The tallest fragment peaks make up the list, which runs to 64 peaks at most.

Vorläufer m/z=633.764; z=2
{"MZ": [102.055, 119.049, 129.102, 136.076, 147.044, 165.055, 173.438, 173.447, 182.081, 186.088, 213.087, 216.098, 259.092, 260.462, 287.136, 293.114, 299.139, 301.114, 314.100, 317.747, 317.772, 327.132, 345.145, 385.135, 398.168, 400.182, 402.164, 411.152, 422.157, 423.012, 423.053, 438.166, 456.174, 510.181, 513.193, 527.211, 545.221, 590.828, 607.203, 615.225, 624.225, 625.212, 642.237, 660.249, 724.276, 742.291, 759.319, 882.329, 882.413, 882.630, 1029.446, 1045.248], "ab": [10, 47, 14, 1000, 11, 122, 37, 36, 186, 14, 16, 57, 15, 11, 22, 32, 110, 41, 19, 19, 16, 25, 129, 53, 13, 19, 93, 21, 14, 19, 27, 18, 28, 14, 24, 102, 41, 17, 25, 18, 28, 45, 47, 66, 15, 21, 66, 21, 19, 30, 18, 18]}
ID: EETNADVYYY
Probability: 99%
Chemical formula: C57H75N11O22
Calculated monoisotopic mass: 1265.5088 Da
Intensity explained: 68%
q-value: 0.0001
Protein: Serine/threonine-protein kinase VRK2 (VRK2, Q86Y07)
Position in protein: 481-490
Protein's organism: Homo sapiens
Observed mass: 1265.513 Da
Stretches of unproven order: T3-A5
Fragment annotation: y1 = 182.081, y2 = 345.145, b2 = 259.092, b5 = 545.221, b6 = 660.249, b7 = 759.319, y2-18 = 327.132, b4-18 = 456.174, b5-18 = 527.211, b6-18 = 642.237, b7-17 = 742.291, a1 = 102.055, NA internal = 186.088, TN internal = 216.098, TNA internal = 287.136, NAD internal = 301.114, NADV internal = 400.182, TNAD internal = 402.164, Y immonium = 136.076

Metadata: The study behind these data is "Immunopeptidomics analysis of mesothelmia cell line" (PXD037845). The sample derives from Homo sapiens. Prep note: protease digestion skipped. The instrument used was Orbitrap Fusion.